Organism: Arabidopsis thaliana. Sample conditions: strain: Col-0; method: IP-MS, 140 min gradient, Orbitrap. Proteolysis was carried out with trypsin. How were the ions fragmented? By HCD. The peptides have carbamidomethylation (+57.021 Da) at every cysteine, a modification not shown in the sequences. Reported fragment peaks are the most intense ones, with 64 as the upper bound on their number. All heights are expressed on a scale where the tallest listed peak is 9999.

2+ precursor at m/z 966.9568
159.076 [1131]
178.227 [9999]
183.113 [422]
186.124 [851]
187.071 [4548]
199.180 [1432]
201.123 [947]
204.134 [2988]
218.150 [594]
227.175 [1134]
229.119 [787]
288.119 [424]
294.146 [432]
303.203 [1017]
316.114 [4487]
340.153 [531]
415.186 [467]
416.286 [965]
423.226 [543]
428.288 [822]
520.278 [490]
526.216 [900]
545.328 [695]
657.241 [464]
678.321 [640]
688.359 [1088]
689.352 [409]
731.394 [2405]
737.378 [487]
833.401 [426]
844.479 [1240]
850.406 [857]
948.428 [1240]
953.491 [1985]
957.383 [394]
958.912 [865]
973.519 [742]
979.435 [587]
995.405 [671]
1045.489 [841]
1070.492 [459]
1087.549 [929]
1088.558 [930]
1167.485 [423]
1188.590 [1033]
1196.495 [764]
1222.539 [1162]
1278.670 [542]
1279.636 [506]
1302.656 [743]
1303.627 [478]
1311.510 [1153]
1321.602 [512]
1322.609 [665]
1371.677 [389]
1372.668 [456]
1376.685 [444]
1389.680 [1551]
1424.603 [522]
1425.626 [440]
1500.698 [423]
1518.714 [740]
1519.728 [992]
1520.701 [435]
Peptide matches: {"GEEVESNTNELGEELVGK": "99%"}
PTMs: none
Calculated mass: 1931.8960 Da
Precursor error: +1.6 ppm
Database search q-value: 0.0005
Observed mass: 1931.899 Da
Termini: one end was not made by the enzyme
Residues whose order the peaks leave open: G1-E2, G12-E13, G17-K18
Labelled peaks: 159.076 is a2, 186.124 is y2-H2O, 187.071 is b2, 201.123 is int. EV-CO, 204.134 is y2, 229.119 is int. EV, 288.119 is a3, 303.203 is y3, 316.114 is b3, 415.186 is b4, 416.286 is y4, 526.216 is b5-H2O, 545.328 is y5, 731.394 is y7, 844.479 is y8, 973.519 is y9, 1087.549 is y10, 1088.558 is y10 iso1, 1188.590 is y11, 1302.656 is y12, 1371.677 is y13-H2O, 1372.668 is y13-NH3, 1389.680 is y13, 1500.698 is y14-H2O, 1518.714 is y14, 1519.728 is y14 iso1